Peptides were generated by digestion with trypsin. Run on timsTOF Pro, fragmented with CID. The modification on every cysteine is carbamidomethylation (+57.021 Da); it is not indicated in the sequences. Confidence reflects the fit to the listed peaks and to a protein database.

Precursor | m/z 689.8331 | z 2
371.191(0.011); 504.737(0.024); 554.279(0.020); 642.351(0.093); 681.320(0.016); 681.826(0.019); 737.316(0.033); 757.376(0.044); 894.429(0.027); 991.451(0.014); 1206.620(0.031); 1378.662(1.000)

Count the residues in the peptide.
The peptide has 13 residues.

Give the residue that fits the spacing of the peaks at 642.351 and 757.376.
A residue mass of 115.027, that of aspartate (D), matches the observed gap of 115.025.

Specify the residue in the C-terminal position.
Arginine (R)

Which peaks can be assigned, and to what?
642.351 [y6]; 757.376 [y7]; 894.429 [y8]; 504.737 [y9²⁺]; 554.279 [y10²⁺]; 1206.620 [y11]; 371.191 [b4]; 737.316 [b7]; 991.451 [y9-NH3]; 681.320 [p-NH3²⁺]; 1378.662 [p]; 681.826 [p-NH3²⁺ isotope]

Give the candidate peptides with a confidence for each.
GDVVNHDPVVGDR
Estimated probability: 0.99
Other possibilities: none close

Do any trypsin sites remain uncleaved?
No site was missed.

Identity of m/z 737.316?
The peak at m/z 737.316 comes from b7, that is, the first 7 residues (GDVVNHD), charge 1+.

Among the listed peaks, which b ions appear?
b4 and b7.